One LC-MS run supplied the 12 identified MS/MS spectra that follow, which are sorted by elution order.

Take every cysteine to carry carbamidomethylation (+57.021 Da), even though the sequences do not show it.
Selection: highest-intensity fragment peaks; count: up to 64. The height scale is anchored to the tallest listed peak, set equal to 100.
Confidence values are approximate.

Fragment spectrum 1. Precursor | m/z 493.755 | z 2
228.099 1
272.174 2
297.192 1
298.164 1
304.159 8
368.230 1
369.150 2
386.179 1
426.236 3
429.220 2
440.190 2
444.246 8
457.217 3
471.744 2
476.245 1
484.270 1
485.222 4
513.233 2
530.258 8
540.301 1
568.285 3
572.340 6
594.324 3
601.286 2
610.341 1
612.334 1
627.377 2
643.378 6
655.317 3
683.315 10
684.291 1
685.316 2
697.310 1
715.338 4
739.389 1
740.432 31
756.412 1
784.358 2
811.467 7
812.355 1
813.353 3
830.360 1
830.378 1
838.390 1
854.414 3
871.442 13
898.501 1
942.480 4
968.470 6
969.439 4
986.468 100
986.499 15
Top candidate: TEEAQRPR, 90%
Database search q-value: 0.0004
Taxon: Caulobacter vibrioides
Peaks accounted for:
228.099 1 n/a
272.174 2 y2
297.192 1 n/a
298.164 1 n/a
304.159 8 n/a
368.230 1 n/a
369.150 2 n/a
386.179 1 n/a
426.236 3 n/a
429.220 2 n/a
440.190 2 n/a
444.246 8 n/a
457.217 3 n/a
471.744 2 n/a
476.245 1 n/a
484.270 1 n/a
485.222 4 n/a
513.233 2 n/a
530.258 8 n/a
540.301 1 n/a
568.285 3 n/a
572.340 6 n/a
594.324 3 n/a
601.286 2 n/a
610.341 1 y5-NH3
612.334 1 n/a
627.377 2 y5
643.378 6 n/a
655.317 3 n/a
683.315 10 n/a
684.291 1 n/a
685.316 2 n/a
697.310 1 n/a
715.338 4 b6
739.389 1 y6-NH3
740.432 31 n/a
756.412 1 y6
784.358 2 n/a
811.467 7 n/a
812.355 1 n/a
813.353 3 n/a
830.360 1 n/a
830.378 1 n/a
838.390 1 n/a
854.414 3 n/a
871.442 13 n/a
898.501 1 n/a
942.480 4 n/a
968.470 6 n/a
969.439 4 n/a
986.468 100 n/a
986.499 15 parent
Probable co-eluting peptide: DRNAPEER, charge 2, m/z 493.74; its peaks: y2 304.159, b3 386.179, b4 457.217, y4 530.258, b6 683.315, b7 812.355, y7 871.442

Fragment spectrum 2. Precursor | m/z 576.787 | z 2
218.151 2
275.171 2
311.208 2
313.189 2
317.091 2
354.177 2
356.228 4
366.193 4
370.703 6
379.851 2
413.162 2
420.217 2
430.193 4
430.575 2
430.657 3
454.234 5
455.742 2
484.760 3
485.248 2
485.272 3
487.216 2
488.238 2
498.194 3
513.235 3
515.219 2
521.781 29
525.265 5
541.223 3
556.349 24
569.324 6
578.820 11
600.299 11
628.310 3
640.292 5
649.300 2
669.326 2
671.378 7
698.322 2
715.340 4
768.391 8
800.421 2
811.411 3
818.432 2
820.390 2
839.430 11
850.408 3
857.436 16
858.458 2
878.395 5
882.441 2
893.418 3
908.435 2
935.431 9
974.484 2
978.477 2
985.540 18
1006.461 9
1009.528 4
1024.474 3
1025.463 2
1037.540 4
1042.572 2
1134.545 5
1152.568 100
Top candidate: DRNELSYGAK, 90%
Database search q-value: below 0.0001
Taxon: Caulobacter vibrioides
Peaks accounted for:
218.151 2 y2
275.171 2 y3
311.208 2 n/a
313.189 2 n/a
317.091 2 n/a
354.177 2 n/a
356.228 4 n/a
366.193 4 n/a
370.703 6 n/a
379.851 2 n/a
413.162 2 n/a
420.217 2 n/a
430.193 4 n/a
430.575 2 n/a
430.657 3 n/a
454.234 5 n/a
455.742 2 n/a
484.760 3 n/a
485.248 2 n/a
485.272 3 n/a
487.216 2 n/a
488.238 2 n/a
498.194 3 b4-NH3
513.235 3 n/a
515.219 2 b4
521.781 29 n/a
525.265 5 y5
541.223 3 n/a
556.349 24 n/a
569.324 6 n/a
578.820 11 n/a
600.299 11 n/a
628.310 3 b5
640.292 5 n/a
649.300 2 n/a
669.326 2 n/a
671.378 7 n/a
698.322 2 b6-NH3
715.340 4 b6
768.391 8 n/a
800.421 2 n/a
811.411 3 n/a
818.432 2 n/a
820.390 2 n/a
839.430 11 n/a
850.408 3 a7
857.436 16 n/a
858.458 2 n/a
878.395 5 b7
882.441 2 n/a
893.418 3 n/a
908.435 2 n/a
935.431 9 b8
974.484 2 n/a
978.477 2 n/a
985.540 18 n/a
1006.461 9 b9
1009.528 4 n/a
1024.474 3 n/a
1025.463 2 n/a
1037.540 4 y9
1042.572 2 n/a
1134.545 5 n/a
1152.568 100 parent

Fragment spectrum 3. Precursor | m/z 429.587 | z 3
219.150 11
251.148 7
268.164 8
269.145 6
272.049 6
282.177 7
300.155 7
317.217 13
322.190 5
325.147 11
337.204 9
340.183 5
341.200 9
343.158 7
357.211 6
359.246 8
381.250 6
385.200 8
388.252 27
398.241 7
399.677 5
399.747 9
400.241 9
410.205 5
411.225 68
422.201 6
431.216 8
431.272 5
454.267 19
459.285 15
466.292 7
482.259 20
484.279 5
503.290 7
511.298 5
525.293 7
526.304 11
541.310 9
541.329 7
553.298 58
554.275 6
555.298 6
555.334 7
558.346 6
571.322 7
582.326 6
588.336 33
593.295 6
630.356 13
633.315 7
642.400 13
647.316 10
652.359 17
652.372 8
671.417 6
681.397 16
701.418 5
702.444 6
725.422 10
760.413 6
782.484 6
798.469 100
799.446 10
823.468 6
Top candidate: FVGGKPLEAAAVK, 99%
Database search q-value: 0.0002
Taxon: Caulobacter vibrioides
Peaks accounted for:
219.150 11 a2
251.148 7 n/a
268.164 8 n/a
269.145 6 n/a
272.049 6 n/a
282.177 7 n/a
300.155 7 n/a
317.217 13 y3
322.190 5 n/a
325.147 11 n/a
337.204 9 n/a
340.183 5 int PLE
341.200 9 n/a
343.158 7 int EAAA
357.211 6 n/a
359.246 8 n/a
381.250 6 n/a
385.200 8 n/a
388.252 27 y4
398.241 7 n/a
399.677 5 n/a
399.747 9 y8^2
400.241 9 n/a
410.205 5 n/a
411.225 68 int PLEA
422.201 6 n/a
431.216 8 n/a
431.272 5 n/a
454.267 19 n/a
459.285 15 y5
466.292 7 n/a
482.259 20 int PLEAA
484.279 5 n/a
503.290 7 n/a
511.298 5 n/a
525.293 7 n/a
526.304 11 n/a
541.310 9 n/a
541.329 7 n/a
553.298 58 int PLEAAA
554.275 6 n/a
555.298 6 n/a
555.334 7 n/a
558.346 6 n/a
571.322 7 n/a
582.326 6 n/a
588.336 33 y6
593.295 6 n/a
630.356 13 n/a
633.315 7 n/a
642.400 13 n/a
647.316 10 n/a
652.359 17 n/a
652.372 8 n/a
671.417 6 n/a
681.397 16 b7-H2O
701.418 5 y7
702.444 6 n/a
725.422 10 n/a
760.413 6 n/a
782.484 6 n/a
798.469 100 y8
799.446 10 n/a
823.468 6 n/a

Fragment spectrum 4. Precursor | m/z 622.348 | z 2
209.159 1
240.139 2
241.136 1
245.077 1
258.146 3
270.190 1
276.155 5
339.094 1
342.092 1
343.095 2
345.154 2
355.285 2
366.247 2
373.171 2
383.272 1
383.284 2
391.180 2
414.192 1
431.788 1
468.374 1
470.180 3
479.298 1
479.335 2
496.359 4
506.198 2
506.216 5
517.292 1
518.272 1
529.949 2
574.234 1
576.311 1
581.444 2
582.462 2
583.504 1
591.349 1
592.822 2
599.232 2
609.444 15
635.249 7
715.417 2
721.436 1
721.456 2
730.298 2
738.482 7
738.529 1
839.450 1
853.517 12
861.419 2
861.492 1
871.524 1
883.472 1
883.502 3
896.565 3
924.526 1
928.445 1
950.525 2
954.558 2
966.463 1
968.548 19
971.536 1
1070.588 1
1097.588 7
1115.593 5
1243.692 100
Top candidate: RLILIEDDEK, 99%
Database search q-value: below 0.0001
Taxon: Caulobacter vibrioides
Peaks accounted for:
209.159 1 n/a
240.139 2 n/a
241.136 1 n/a
245.077 1 n/a
258.146 3 y2-H2O
270.190 1 b2
276.155 5 y2
339.094 1 n/a
342.092 1 n/a
343.095 2 n/a
345.154 2 n/a
355.285 2 a3
366.247 2 b3-NH3
373.171 2 y3-H2O
383.272 1 b3
383.284 2 n/a
391.180 2 y3
414.192 1 n/a
431.788 1 n/a
468.374 1 n/a
470.180 3 n/a
479.298 1 n/a
479.335 2 b4-NH3
496.359 4 b4
506.198 2 n/a
506.216 5 y4
517.292 1 n/a
518.272 1 n/a
529.949 2 n/a
574.234 1 n/a
576.311 1 n/a
581.444 2 n/a
582.462 2 n/a
583.504 1 n/a
591.349 1 n/a
592.822 2 n/a
599.232 2 n/a
609.444 15 b5
635.249 7 y5
715.417 2 n/a
721.436 1 n/a
721.456 2 b6-NH3
730.298 2 n/a
738.482 7 b6
738.529 1 n/a
839.450 1 n/a
853.517 12 b7
861.419 2 y7
861.492 1 n/a
871.524 1 n/a
883.472 1 n/a
883.502 3 n/a
896.565 3 n/a
924.526 1 n/a
928.445 1 n/a
950.525 2 b8-H2O
954.558 2 n/a
966.463 1 n/a
968.548 19 b8
971.536 1 n/a
1070.588 1 n/a
1097.588 7 b9
1115.593 5 n/a
1243.692 100 parent

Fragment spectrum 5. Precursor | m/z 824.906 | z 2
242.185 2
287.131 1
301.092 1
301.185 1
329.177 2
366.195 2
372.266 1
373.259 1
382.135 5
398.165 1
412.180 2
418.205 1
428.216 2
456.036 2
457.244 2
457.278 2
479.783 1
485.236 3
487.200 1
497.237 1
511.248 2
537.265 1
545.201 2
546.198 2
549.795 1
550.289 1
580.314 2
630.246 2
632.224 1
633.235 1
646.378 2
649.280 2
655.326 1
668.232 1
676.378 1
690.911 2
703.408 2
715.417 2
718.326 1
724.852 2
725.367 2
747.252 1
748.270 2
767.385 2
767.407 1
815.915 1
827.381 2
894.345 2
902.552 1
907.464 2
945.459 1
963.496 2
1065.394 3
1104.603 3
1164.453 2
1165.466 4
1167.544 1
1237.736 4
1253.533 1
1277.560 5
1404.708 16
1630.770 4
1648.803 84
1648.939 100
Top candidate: DEHYSDFGNVLKPK, 90%
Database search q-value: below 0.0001
Taxon: Caulobacter vibrioides
Peaks accounted for:
242.185 2 n/a
287.131 1 n/a
301.092 1 n/a
301.185 1 n/a
329.177 2 n/a
366.195 2 n/a
372.266 1 y3
373.259 1 n/a
382.135 5 b3
398.165 1 n/a
412.180 2 n/a
418.205 1 n/a
428.216 2 n/a
456.036 2 n/a
457.244 2 n/a
457.278 2 n/a
479.783 1 n/a
485.236 3 n/a
487.200 1 n/a
497.237 1 n/a
511.248 2 n/a
537.265 1 n/a
545.201 2 b4
546.198 2 n/a
549.795 1 n/a
550.289 1 n/a
580.314 2 n/a
630.246 2 n/a
632.224 1 b5
633.235 1 n/a
646.378 2 n/a
649.280 2 n/a
655.326 1 n/a
668.232 1 n/a
676.378 1 n/a
690.911 2 n/a
703.408 2 n/a
715.417 2 n/a
718.326 1 n/a
724.852 2 n/a
725.367 2 n/a
747.252 1 b6
748.270 2 n/a
767.385 2 y13^2
767.407 1 n/a
815.915 1 n/a
827.381 2 n/a
894.345 2 n/a
902.552 1 y8
907.464 2 n/a
945.459 1 n/a
963.496 2 n/a
1065.394 3 b9
1104.603 3 y10
1164.453 2 b10
1165.466 4 n/a
1167.544 1 n/a
1237.736 4 n/a
1253.533 1 n/a
1277.560 5 b11
1404.708 16 y12
1630.770 4 n/a
1648.803 84 parent
1648.939 100 n/a

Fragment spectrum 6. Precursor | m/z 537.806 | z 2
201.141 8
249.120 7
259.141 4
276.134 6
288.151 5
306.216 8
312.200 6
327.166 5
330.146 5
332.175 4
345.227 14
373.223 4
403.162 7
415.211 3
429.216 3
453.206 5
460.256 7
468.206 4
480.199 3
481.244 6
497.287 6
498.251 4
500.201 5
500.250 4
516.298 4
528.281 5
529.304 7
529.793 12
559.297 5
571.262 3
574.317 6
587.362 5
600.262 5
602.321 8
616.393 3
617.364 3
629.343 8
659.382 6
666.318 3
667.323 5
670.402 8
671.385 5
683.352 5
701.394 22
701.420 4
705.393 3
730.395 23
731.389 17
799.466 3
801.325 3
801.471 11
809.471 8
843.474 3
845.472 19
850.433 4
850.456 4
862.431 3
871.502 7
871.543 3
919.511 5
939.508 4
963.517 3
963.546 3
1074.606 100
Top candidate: TFRPLDLGR, 90%
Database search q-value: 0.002
Taxon: Caulobacter vibrioides
Peaks accounted for:
201.141 8 n/a
249.120 7 n/a
259.141 4 n/a
276.134 6 n/a
288.151 5 n/a
306.216 8 n/a
312.200 6 n/a
327.166 5 n/a
330.146 5 n/a
332.175 4 n/a
345.227 14 y3
373.223 4 n/a
403.162 7 n/a
415.211 3 n/a
429.216 3 n/a
453.206 5 n/a
460.256 7 y4
468.206 4 n/a
480.199 3 n/a
481.244 6 n/a
497.287 6 n/a
498.251 4 n/a
500.201 5 n/a
500.250 4 n/a
516.298 4 n/a
528.281 5 n/a
529.304 7 parent-NH3^2
529.793 12 n/a
559.297 5 n/a
571.262 3 n/a
574.317 6 n/a
587.362 5 n/a
600.262 5 n/a
602.321 8 n/a
616.393 3 n/a
617.364 3 n/a
629.343 8 n/a
659.382 6 n/a
666.318 3 n/a
667.323 5 n/a
670.402 8 y6
671.385 5 n/a
683.352 5 n/a
701.394 22 n/a
701.420 4 n/a
705.393 3 n/a
730.395 23 b6
731.389 17 n/a
799.466 3 n/a
801.325 3 n/a
801.471 11 n/a
809.471 8 y7-NH3
843.474 3 b7
845.472 19 n/a
850.433 4 n/a
850.456 4 n/a
862.431 3 n/a
871.502 7 n/a
871.543 3 n/a
919.511 5 n/a
939.508 4 n/a
963.517 3 n/a
963.546 3 n/a
1074.606 100 n/a

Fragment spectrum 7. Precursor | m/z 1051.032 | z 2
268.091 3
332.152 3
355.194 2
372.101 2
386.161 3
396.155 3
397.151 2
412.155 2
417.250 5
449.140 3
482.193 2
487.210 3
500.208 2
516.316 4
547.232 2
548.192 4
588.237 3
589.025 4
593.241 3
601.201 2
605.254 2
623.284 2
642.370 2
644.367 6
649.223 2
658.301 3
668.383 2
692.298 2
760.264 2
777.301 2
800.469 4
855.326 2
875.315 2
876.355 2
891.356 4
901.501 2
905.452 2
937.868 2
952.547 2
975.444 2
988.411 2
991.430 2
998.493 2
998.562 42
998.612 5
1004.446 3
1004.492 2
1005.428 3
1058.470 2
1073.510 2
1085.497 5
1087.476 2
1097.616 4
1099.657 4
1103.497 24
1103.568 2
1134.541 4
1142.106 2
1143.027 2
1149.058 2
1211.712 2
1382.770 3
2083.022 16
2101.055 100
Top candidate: AGSQSSSDGNIVPTGVQVGGGVK, 90%
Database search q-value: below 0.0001
Taxon: Caulobacter vibrioides
Peaks accounted for:
268.091 3 n/a
332.152 3 n/a
355.194 2 n/a
372.101 2 n/a
386.161 3 n/a
396.155 3 n/a
397.151 2 n/a
412.155 2 n/a
417.250 5 y5
449.140 3 n/a
482.193 2 n/a
487.210 3 n/a
500.208 2 b6-H2O
516.316 4 y6
547.232 2 n/a
548.192 4 n/a
588.237 3 b7-NH3
589.025 4 n/a
593.241 3 n/a
601.201 2 n/a
605.254 2 b7
623.284 2 n/a
642.370 2 n/a
644.367 6 y7
649.223 2 n/a
658.301 3 n/a
668.383 2 n/a
692.298 2 n/a
760.264 2 b9-NH3
777.301 2 b9
800.469 4 y9
855.326 2 n/a
875.315 2 n/a
876.355 2 n/a
891.356 4 b10
901.501 2 y10
905.452 2 n/a
937.868 2 n/a
952.547 2 n/a
975.444 2 n/a
988.411 2 n/a
991.430 2 n/a
998.493 2 n/a
998.562 42 y11
998.612 5 n/a
1004.446 3 b11
1004.492 2 n/a
1005.428 3 n/a
1058.470 2 n/a
1073.510 2 n/a
1085.497 5 b12-H2O
1087.476 2 n/a
1097.616 4 y12
1099.657 4 n/a
1103.497 24 b12
1103.568 2 n/a
1134.541 4 n/a
1142.106 2 n/a
1143.027 2 n/a
1149.058 2 n/a
1211.712 2 n/a
1382.770 3 n/a
2083.022 16 n/a
2101.055 100 parent

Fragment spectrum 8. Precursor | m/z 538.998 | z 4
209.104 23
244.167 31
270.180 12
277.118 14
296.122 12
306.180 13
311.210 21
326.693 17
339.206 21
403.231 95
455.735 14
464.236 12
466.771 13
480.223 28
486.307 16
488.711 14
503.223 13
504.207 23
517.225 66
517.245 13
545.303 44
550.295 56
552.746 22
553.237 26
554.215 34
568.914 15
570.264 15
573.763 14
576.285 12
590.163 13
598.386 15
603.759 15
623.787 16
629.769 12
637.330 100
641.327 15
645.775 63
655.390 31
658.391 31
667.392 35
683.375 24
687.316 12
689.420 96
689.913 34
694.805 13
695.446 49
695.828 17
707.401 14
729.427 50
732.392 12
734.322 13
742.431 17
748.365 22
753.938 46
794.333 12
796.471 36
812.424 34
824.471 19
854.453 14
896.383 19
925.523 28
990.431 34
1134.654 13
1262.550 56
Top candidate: GGDIHSEAEHAWPESFVER, 90%
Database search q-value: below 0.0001
Taxon: Caulobacter vibrioides
Peaks accounted for:
209.104 23 n/a
244.167 31 n/a
270.180 12 n/a
277.118 14 n/a
296.122 12 n/a
306.180 13 n/a
311.210 21 n/a
326.693 17 n/a
339.206 21 n/a
403.231 95 y3
455.735 14 n/a
464.236 12 n/a
466.771 13 n/a
480.223 28 b5
486.307 16 n/a
488.711 14 n/a
503.223 13 n/a
504.207 23 n/a
517.225 66 b10^2
517.245 13 n/a
545.303 44 n/a
550.295 56 y4
552.746 22 b11^2
553.237 26 n/a
554.215 34 n/a
568.914 15 n/a
570.264 15 n/a
573.763 14 n/a
576.285 12 n/a
590.163 13 n/a
598.386 15 n/a
603.759 15 n/a
623.787 16 n/a
629.769 12 n/a
637.330 100 y5
641.327 15 n/a
645.775 63 b12^2
655.390 31 n/a
658.391 31 n/a
667.392 35 n/a
683.375 24 n/a
687.316 12 n/a
689.420 96 n/a
689.913 34 n/a
694.805 13 n/a
695.446 49 n/a
695.828 17 n/a
707.401 14 n/a
729.427 50 n/a
732.392 12 n/a
734.322 13 n/a
742.431 17 n/a
748.365 22 y6-H2O
753.938 46 n/a
794.333 12 n/a
796.471 36 n/a
812.424 34 n/a
824.471 19 n/a
854.453 14 n/a
896.383 19 b9
925.523 28 n/a
990.431 34 n/a
1134.654 13 n/a
1262.550 56 n/a

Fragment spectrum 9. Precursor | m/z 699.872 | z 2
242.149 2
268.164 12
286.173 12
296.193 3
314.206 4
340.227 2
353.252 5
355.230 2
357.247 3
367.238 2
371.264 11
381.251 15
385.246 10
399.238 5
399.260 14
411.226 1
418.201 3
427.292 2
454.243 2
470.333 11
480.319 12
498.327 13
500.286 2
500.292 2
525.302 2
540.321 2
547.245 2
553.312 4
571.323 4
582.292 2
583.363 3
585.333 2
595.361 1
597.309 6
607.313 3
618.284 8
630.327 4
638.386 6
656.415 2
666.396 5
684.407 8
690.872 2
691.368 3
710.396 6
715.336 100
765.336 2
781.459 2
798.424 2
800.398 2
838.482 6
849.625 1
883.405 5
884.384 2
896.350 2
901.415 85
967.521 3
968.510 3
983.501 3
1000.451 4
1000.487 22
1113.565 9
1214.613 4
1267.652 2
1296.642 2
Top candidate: LATLVWPAEQDR, 99%
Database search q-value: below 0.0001
Taxon: Caulobacter vibrioides
Peaks accounted for:
242.149 2 n/a
268.164 12 b3-H2O
286.173 12 b3
296.193 3 n/a
314.206 4 int TLV
340.227 2 n/a
353.252 5 n/a
355.230 2 n/a
357.247 3 n/a
367.238 2 n/a
371.264 11 a4
381.251 15 b4-H2O
385.246 10 int ATLV
399.238 5 int LVW
399.260 14 b4
411.226 1 n/a
418.201 3 y3
427.292 2 n/a
454.243 2 int VWPA
470.333 11 a5
480.319 12 b5-H2O
498.327 13 b5
500.286 2 int TLVW
500.292 2 n/a
525.302 2 n/a
540.321 2 n/a
547.245 2 y4
553.312 4 n/a
571.323 4 n/a
582.292 2 n/a
583.363 3 n/a
585.333 2 n/a
595.361 1 n/a
597.309 6 n/a
607.313 3 n/a
618.284 8 y5
630.327 4 n/a
638.386 6 n/a
656.415 2 a6
666.396 5 b6-H2O
684.407 8 b6
690.872 2 parent-H2O^2
691.368 3 n/a
710.396 6 n/a
715.336 100 y6
765.336 2 n/a
781.459 2 b7
798.424 2 n/a
800.398 2 n/a
838.482 6 n/a
849.625 1 n/a
883.405 5 y7-H2O
884.384 2 y7-NH3
896.350 2 n/a
901.415 85 y7
967.521 3 n/a
968.510 3 n/a
983.501 3 n/a
1000.451 4 n/a
1000.487 22 y8
1113.565 9 y9
1214.613 4 y10
1267.652 2 y11-H2O
1296.642 2 n/a
Probable co-eluting peptide: AMKGELPANAFEALDAHIAK, charge 3, m/z 699.70; its peaks: b6 630.327, y8 838.482, y9 967.521, b10 983.501

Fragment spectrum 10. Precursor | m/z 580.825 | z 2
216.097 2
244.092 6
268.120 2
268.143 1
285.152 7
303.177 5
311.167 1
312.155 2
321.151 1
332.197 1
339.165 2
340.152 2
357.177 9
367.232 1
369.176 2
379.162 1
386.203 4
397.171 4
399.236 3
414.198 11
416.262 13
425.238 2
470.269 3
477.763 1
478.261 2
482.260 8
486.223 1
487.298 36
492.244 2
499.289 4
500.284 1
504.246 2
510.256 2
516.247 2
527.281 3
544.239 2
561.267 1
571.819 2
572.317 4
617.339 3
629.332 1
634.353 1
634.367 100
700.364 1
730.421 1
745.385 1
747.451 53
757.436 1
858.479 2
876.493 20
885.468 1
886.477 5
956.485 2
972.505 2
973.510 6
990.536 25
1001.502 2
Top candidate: GINELFALQR, 99%
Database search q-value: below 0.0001
Taxon: Caulobacter vibrioides
Peaks accounted for:
216.097 2 int NE-CO
244.092 6 int NE
268.120 2 n/a
268.143 1 n/a
285.152 7 b3
303.177 5 y2
311.167 1 n/a
312.155 2 n/a
321.151 1 n/a
332.197 1 int LFA
339.165 2 int INE-H2O
340.152 2 n/a
357.177 9 int INE
367.232 1 n/a
369.176 2 n/a
379.162 1 n/a
386.203 4 a4
397.171 4 b4-NH3
399.236 3 y3-NH3
414.198 11 b4
416.262 13 y3
425.238 2 n/a
470.269 3 y4-NH3
477.763 1 n/a
478.261 2 n/a
482.260 8 n/a
486.223 1 n/a
487.298 36 y4
492.244 2 n/a
499.289 4 a5
500.284 1 n/a
504.246 2 int NELF
510.256 2 b5-NH3
516.247 2 n/a
527.281 3 b5
544.239 2 n/a
561.267 1 n/a
571.819 2 parent-H2O^2
572.317 4 n/a
617.339 3 y5-NH3
629.332 1 n/a
634.353 1 n/a
634.367 100 y5
700.364 1 n/a
730.421 1 y6-NH3
745.385 1 b7
747.451 53 y6
757.436 1 n/a
858.479 2 b8
876.493 20 y7
885.468 1 n/a
886.477 5 n/a
956.485 2 n/a
972.505 2 n/a
973.510 6 y8-NH3
990.536 25 y8
1001.502 2 n/a

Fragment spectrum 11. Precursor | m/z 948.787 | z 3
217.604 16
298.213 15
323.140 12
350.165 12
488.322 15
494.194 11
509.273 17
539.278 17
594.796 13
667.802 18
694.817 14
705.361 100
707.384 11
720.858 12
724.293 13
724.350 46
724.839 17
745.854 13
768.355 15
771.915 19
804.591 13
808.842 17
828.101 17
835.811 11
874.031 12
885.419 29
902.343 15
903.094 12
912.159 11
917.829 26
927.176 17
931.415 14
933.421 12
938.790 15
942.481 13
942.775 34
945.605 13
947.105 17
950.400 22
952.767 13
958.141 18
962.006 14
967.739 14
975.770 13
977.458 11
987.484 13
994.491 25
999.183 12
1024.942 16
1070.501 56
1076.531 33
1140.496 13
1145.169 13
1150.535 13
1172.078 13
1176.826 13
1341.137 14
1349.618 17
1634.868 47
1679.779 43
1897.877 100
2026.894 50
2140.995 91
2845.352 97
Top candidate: KIPYSPGCGSASEISYAEELGCEIVK, 90%
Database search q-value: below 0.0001
Taxon: Caulobacter vibrioides
Peaks accounted for:
217.604 16 n/a
298.213 15 n/a
323.140 12 n/a
350.165 12 n/a
488.322 15 n/a
494.194 11 n/a
509.273 17 n/a
539.278 17 n/a
594.796 13 n/a
667.802 18 b13^2
694.817 14 n/a
705.361 100 y6
707.384 11 n/a
720.858 12 n/a
724.293 13 n/a
724.350 46 b14^2
724.839 17 n/a
745.854 13 n/a
768.355 15 n/a
771.915 19 n/a
804.591 13 n/a
808.842 17 n/a
828.101 17 n/a
835.811 11 n/a
874.031 12 n/a
885.419 29 b8-H2O
902.343 15 n/a
903.094 12 n/a
912.159 11 n/a
917.829 26 n/a
927.176 17 n/a
931.415 14 n/a
933.421 12 n/a
938.790 15 n/a
942.481 13 n/a
942.775 34 parent-H2O^3
945.605 13 n/a
947.105 17 n/a
950.400 22 n/a
952.767 13 n/a
958.141 18 n/a
962.006 14 n/a
967.739 14 n/a
975.770 13 n/a
977.458 11 n/a
987.484 13 n/a
994.491 25 n/a
999.183 12 n/a
1024.942 16 n/a
1070.501 56 b20^2
1076.531 33 y9
1140.496 13 n/a
1145.169 13 n/a
1150.535 13 n/a
1172.078 13 n/a
1176.826 13 n/a
1341.137 14 n/a
1349.618 17 b25^2
1634.868 47 n/a
1679.779 43 b16-H2O
1897.877 100 b18
2026.894 50 b19
2140.995 91 y20-H2O
2845.352 97 n/a

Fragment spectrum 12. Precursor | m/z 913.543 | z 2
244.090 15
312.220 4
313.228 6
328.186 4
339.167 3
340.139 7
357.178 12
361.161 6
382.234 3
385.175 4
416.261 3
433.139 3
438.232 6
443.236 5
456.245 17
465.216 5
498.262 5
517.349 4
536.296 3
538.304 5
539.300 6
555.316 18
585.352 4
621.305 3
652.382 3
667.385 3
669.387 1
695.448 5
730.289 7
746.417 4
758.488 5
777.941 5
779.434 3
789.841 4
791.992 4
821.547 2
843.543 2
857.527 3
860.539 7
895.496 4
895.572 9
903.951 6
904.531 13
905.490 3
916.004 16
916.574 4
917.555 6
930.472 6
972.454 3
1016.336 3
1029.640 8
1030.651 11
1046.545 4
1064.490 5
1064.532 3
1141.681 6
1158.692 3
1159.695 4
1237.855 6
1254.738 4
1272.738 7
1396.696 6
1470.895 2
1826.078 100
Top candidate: QDIVVLELGTLQTLKR, 98%
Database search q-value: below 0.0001
Taxon: Caulobacter vibrioides
Peaks accounted for:
244.090 15 b2
312.220 4 n/a
313.228 6 n/a
328.186 4 int DIV
339.167 3 b3-H2O
340.139 7 n/a
357.178 12 b3
361.161 6 n/a
382.234 3 n/a
385.175 4 n/a
416.261 3 n/a
433.139 3 n/a
438.232 6 b4-H2O
443.236 5 n/a
456.245 17 b4
465.216 5 n/a
498.262 5 n/a
517.349 4 y4
536.296 3 n/a
538.304 5 n/a
539.300 6 n/a
555.316 18 b5
585.352 4 n/a
621.305 3 n/a
652.382 3 n/a
667.385 3 n/a
669.387 1 n/a
695.448 5 n/a
730.289 7 n/a
746.417 4 n/a
758.488 5 y6
777.941 5 n/a
779.434 3 b7-H2O
789.841 4 n/a
791.992 4 y14^2
821.547 2 n/a
843.543 2 n/a
857.527 3 n/a
860.539 7 n/a
895.496 4 n/a
895.572 9 n/a
903.951 6 n/a
904.531 13 parent-H2O^2
905.490 3 n/a
916.004 16 n/a
916.574 4 y8
917.555 6 n/a
930.472 6 n/a
972.454 3 n/a
1016.336 3 n/a
1029.640 8 y9
1030.651 11 n/a
1046.545 4 n/a
1064.490 5 n/a
1064.532 3 n/a
1141.681 6 n/a
1158.692 3 y10
1159.695 4 y10 13C
1237.855 6 n/a
1254.738 4 y11-NH3
1272.738 7 n/a
1396.696 6 n/a
1470.895 2 n/a
1826.078 100 parent

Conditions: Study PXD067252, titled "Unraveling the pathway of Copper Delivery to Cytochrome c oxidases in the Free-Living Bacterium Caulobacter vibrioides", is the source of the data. Species: Caulobacter vibrioides NA1000. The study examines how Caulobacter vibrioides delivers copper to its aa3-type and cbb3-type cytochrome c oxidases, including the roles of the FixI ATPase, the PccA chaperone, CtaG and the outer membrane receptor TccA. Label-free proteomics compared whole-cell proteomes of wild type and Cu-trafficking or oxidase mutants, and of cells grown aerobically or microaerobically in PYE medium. Experimental condition: strain: NA1000; material: whole cells. The protease used was trypsin. MS/MS acquired on timsTOF Pro.